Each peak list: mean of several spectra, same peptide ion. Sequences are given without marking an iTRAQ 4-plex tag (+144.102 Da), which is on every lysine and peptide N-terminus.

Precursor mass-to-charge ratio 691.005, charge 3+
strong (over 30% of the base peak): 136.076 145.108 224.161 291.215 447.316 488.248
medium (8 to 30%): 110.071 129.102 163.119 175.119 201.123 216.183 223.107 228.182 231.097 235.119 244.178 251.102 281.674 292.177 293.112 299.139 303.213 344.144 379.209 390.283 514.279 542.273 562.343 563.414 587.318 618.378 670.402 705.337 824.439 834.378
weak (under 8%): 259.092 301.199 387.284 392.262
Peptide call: FSYYEEGVQFDDKR
Probability: 99%
Modifications: only the fixed ones
Theoretical neutral mass: 2069.9938 Da
Explained intensity: 59%
Ion assignments: 136.076 imm(Y); 145.108 tag ion; 175.119 y_1; 223.107 internal-SY-CO; 224.161 y_2++; 231.097 internal-EE-CO; 251.102 internal-SY; 259.092 internal-EE; 281.674 y_3++; 292.177 b_1; 293.112 internal-YE; 379.209 b_2; 447.316 y_2; 514.279 a_3; 542.273 b_3; 562.343 y_3; 705.337 b_4; 824.439 y_5; 834.378 b_5

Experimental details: The sample derives from Plasmodium falciparum. The peptide ions were fragmented by HCD.